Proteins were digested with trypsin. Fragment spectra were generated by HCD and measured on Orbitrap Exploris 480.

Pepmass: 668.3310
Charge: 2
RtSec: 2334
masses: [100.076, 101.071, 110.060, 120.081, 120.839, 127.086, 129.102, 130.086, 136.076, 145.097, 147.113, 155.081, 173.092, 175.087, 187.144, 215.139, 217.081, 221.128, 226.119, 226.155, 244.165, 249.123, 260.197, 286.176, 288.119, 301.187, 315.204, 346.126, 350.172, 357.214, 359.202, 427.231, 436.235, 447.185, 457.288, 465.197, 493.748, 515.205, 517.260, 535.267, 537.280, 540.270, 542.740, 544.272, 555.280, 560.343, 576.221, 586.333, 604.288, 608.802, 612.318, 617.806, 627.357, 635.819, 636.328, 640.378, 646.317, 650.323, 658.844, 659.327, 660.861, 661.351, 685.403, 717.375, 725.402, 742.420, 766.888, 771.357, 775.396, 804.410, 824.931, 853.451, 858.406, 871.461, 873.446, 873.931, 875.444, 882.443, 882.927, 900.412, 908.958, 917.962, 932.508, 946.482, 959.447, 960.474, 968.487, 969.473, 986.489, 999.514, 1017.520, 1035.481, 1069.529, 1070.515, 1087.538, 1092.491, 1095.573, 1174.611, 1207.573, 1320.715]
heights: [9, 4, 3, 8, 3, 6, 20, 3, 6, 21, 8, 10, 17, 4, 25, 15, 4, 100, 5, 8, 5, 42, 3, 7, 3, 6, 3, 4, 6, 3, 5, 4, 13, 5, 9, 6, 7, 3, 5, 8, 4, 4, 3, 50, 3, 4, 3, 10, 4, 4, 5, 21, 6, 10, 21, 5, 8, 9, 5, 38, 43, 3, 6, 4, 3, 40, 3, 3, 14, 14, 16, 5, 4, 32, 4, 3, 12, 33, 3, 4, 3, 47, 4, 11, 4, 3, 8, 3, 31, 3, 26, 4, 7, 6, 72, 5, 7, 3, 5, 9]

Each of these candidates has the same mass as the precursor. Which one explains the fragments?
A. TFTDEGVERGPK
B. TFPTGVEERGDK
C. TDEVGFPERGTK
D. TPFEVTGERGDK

A (TFTDEGVERGPK). b and y ions matched: 19 for A, 6 for B, 4 for C and 3 for D.

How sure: secure, 99%
Assignments: imm F = 120.081, internal-GP-CO = 127.086, y1-H2O+ = 129.102, y1-NH3+ = 130.086, y1+ = 147.113, internal-GP = 155.081, internal-TD = 217.081, a2+ = 221.128, y2-H2O+ = 226.155, y2+ = 244.165, b2+ = 249.123, y3+ = 301.187, internal-TDE = 346.126, b3+ = 350.172, y8-H2O++ = 427.231, y8++ = 436.235, b4-H2O+ = 447.185, y4+ = 457.288, b4+ = 465.197, y9++ = 493.748, y10-H2O++ = 535.267, y10++ = 544.272, y5+ = 586.333, y11-H2O++ = 608.802, y11++ = 617.806, p-H2O++ = 659.327, y6+ = 685.403, y7+ = 742.420, y8-H2O+ = 853.451, y8+ = 871.461, y9-H2O+ = 968.487, y9+ = 986.489, b9+ = 1035.481, y10-H2O+ = 1069.529, y10-NH3+ = 1070.515, y10+ = 1087.538, b10+ = 1092.491